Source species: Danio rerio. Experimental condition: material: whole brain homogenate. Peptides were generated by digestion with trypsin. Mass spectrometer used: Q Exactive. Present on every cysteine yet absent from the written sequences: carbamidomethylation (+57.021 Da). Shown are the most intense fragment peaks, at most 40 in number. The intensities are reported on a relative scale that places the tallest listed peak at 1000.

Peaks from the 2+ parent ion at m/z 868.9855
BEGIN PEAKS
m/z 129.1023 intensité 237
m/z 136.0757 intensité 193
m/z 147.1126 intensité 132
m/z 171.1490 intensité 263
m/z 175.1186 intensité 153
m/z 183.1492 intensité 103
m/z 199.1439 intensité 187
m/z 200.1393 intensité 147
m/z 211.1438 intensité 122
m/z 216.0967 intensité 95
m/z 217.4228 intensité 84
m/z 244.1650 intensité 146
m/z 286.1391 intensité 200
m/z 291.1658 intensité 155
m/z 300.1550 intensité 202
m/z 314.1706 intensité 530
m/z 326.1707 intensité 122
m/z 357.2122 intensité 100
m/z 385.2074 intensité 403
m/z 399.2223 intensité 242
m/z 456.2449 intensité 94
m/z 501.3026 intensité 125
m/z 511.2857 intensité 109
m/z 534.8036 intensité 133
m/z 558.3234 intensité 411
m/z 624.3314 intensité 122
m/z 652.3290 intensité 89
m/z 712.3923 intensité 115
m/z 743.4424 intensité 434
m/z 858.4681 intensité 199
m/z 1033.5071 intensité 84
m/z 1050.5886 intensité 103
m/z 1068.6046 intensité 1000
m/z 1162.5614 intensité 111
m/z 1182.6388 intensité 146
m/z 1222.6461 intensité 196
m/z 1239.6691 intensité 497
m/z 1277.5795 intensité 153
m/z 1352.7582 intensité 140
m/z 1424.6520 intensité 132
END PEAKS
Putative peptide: VVDALGNPIDGKGPLGSK
Confidence: 0.99
Competing matches: nothing close
Molecular formula: C76H129N21O25
Calculated mass: 1735.9468 Da
Explained intensity: 82%
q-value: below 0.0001
From protein: ATP synthase subunit alpha (atp5fa1, Q08BA1)
Protein's organism: Danio rerio
Neutral mass: 1735.956 Da
Residues whose order the peaks leave open: P8-I9, G11-K12, P14-L15, G16-S17
Annotation:
* 129.1023 = y1-H2O
* 147.1126 = y1
* 171.1490 = a2
* 183.1492 = internal PI-CO
* 199.1439 = b2
* 211.1438 = internal PI
* 286.1391 = internal VDA
* 291.1658 = y3
* 300.1550 = internal DAL
* 314.1706 = b3
* 326.1707 = internal PID
* 357.2122 = a4
* 385.2074 = b4
* 399.2223 = internal VDAL
* 501.3026 = y5
* 511.2857 = internal PIDGK
* 534.8036 = y11++
* 558.3234 = y6
* 652.3290 = b7-NH3
* 712.3923 = y15++
* 743.4424 = y8
* 858.4681 = y9
* 1050.5886 = y11-H2O
* 1068.6046 = y11
* 1182.6388 = y12
* 1222.6461 = y13-NH3
* 1239.6691 = y13
* 1352.7582 = y14